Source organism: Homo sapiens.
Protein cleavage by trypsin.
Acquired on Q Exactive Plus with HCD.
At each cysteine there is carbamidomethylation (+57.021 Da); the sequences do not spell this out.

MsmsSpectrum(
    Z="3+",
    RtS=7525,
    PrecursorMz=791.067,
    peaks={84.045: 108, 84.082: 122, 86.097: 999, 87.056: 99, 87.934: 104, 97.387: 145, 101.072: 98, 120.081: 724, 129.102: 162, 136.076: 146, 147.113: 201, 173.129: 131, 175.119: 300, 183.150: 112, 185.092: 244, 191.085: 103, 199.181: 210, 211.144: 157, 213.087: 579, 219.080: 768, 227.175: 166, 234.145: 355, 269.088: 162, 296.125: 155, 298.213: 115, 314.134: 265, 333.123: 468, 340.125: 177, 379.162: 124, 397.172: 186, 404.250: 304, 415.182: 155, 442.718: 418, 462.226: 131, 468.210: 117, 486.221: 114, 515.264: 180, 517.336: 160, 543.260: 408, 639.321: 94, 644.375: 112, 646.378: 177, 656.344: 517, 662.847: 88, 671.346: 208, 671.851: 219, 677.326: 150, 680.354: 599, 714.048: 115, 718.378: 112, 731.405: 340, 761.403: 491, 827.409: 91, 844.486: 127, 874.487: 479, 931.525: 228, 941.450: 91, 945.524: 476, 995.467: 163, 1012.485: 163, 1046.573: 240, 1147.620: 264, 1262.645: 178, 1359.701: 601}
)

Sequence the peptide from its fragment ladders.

The precursor sits at m/z 791.067 with charge 3+, so the neutral mass is 2370.179 Da.

y series, reading in from the C-terminus, initial value water plus a proton (19.018):
y1 147.113: +128.095 = K
y2 234.145: +87.032 = S
y4 404.250: +170.105 = a gap (could be A + V, or G + L/I, in either order)
y5 517.336: +113.086 = L/I
y6 646.378: +129.042 = E
y7 761.403: +115.025 = D
y8 874.487: +113.084 = L/I
y9 945.524: +71.037 = A
y10 1046.573: +101.049 = T
y11 1147.620: +101.047 = T
y12 1262.645: +115.025 = D
y13 1359.701: +97.056 = P
Going from the last y ion to the whole peptide (MH+): 1011.49 = a gap that this step does not resolve

b-ion series, N-terminus onward, starting at 1.007 (a proton):
b2 219.080: +218.073 = a gap (could be A + M(+15.99), or M + S, in either order)
b3 333.123: +114.043 = N
b5 543.260: +210.137 = a gap (could be L/I + P, in either order)
b6 656.344: +113.084 = L/I
b8 827.409: +171.065 = a gap (could be G + N, in either order)
b ion 941.450: +114.041 = tentatively N, or G + G
b ion 1012.485: +71.035 = A

Result: <gap 218.073>N<gap 210.137>L<gap 171.065><gap 114.041>APDTTALDEL<gap 170.105>SK, incomplete where a mass is shown. I and L are not distinguished.

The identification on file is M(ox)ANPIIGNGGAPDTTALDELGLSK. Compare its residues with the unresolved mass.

- M(ox)A: calculated 218.073, observed 218.073
- PI: calculated 210.137, observed 210.137
- GN: calculated 171.064, observed 171.065
- GG: calculated 114.043, observed 114.041
- GL: calculated 170.106, observed 170.105
The whole peptide comes to 2370.174 Da, against 2370.179 measured.

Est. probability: 99%
Annotation:
y1	147.113
y2	234.145
y4	404.250
y5	517.336
y6	646.378
y7	761.403
y8	874.487
y9	945.524
y10	1046.573
y11	1147.620
y12	1262.645
y13	1359.701
y13^2	680.354
y22^3	718.378
b2	219.080
b3	333.123
b5	543.260
b6	656.344
b8	827.409
b10	941.450
b11	1012.485
y1-H2O	129.102
y13-H2O^2	671.346
b6-NH3	639.321
b11-NH3	995.467
a2	191.085
a5	515.264
int(PI-CO)	183.150
int(PD-CO)	185.092
int(II-CO)	199.181
int(PI)	211.144
int(PD)	213.087
int(II)	227.175
int(PDT-H2O)	296.125
int(PDT)	314.134
int(PDTT)	415.182
int(PDTTA)	486.221
imm(E-H2O)	84.045
imm(K-NH3)	84.082
imm(L/I)	86.097
imm(N)	87.056
y13-H2O^2+i	671.851